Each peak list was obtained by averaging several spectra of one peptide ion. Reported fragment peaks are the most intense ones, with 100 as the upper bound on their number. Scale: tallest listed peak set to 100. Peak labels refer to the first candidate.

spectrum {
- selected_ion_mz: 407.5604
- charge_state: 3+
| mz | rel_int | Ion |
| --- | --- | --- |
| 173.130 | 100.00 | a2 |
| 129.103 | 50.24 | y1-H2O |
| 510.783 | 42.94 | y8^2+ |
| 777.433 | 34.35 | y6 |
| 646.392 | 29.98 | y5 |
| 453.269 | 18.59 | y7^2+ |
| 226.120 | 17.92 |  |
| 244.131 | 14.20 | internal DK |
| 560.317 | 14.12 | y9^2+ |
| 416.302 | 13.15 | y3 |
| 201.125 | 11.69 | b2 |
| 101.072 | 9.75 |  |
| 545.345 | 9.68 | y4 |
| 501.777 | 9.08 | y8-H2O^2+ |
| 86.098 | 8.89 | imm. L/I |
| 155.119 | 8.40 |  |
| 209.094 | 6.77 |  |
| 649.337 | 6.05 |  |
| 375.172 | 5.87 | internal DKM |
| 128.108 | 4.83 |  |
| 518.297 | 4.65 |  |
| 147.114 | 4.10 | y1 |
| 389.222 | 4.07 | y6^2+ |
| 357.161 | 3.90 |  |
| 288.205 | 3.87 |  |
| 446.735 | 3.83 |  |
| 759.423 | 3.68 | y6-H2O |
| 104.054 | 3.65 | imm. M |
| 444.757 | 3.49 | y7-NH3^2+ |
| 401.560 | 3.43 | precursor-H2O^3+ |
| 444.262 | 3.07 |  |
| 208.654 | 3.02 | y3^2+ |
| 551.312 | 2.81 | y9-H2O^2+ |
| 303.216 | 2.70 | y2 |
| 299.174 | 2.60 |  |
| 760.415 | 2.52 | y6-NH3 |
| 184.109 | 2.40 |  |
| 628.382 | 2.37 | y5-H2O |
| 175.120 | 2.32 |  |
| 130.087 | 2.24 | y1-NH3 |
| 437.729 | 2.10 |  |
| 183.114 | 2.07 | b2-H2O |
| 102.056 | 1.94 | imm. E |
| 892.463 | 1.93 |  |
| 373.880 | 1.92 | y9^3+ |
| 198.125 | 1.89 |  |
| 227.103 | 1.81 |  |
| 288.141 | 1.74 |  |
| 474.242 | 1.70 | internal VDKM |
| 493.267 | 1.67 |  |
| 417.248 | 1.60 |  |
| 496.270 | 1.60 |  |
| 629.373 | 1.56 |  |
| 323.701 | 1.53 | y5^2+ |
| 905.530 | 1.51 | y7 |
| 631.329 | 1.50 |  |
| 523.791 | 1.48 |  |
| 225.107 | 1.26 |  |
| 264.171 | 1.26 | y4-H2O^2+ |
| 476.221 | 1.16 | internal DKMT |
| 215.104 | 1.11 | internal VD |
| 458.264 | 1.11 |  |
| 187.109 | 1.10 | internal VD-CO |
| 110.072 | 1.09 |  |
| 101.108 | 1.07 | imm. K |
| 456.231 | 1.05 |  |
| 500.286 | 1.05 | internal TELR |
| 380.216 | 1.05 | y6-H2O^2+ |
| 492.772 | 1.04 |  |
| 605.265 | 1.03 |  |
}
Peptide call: TVDKMTELRK
P(correct): 0.99
Modifications: none | Molecular formula: C51H93N15O17S | Intensity explained: 80% | Cleavages seen: 9 of 9 | Taxon: Escherichia coli | Residues whose order the peaks leave open: none

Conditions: Sampled organism(s): Escherichia coli. For these spectra the fragmentation method was HCD.